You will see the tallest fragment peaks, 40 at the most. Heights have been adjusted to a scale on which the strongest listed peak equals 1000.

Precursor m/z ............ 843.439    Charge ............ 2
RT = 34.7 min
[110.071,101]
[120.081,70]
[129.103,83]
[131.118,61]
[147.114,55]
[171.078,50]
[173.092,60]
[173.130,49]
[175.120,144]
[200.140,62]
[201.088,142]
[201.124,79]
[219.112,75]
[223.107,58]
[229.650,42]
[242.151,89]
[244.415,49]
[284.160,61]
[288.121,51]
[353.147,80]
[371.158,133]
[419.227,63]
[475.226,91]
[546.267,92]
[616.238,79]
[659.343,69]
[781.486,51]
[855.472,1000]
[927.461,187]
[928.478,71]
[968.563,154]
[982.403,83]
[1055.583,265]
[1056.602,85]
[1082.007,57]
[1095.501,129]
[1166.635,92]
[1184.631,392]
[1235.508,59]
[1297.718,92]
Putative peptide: AESTIESLPVIAGNER
How sure: 99%
Other candidates: none
Modified residues: none
Share of listed intensity explained: 66%
Protein: Rac GTPase-activating protein 1 (tum, Q9N9Z9)
Location: 255-270
Observed mass: 1684.863 Da
Assignments: 173.09 [a2], 173.13 [internal SL-CO], 175.12 [y1], 201.09 [b2], 201.12 [internal SL], 242.15 [internal IAG], 288.12 [b3], 371.16 [b4-H2O], 419.23 [y8-H2O++], 475.23 [y4], 546.27 [y5], 659.34 [y6], 855.47 [y8], 928.48 [b9], 968.56 [y9], 1055.58 [y10], 1166.64 [y11-H2O], 1184.63 [y11], 1297.72 [y12]

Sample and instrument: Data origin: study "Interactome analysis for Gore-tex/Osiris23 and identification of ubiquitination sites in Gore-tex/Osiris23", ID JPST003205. This one is from Drosophila melanogaster. The sample: strain: Schneider 2 (S2) cells; material: cultured cells; medium: Sf-900II serum-free medium. Digest: trypsin.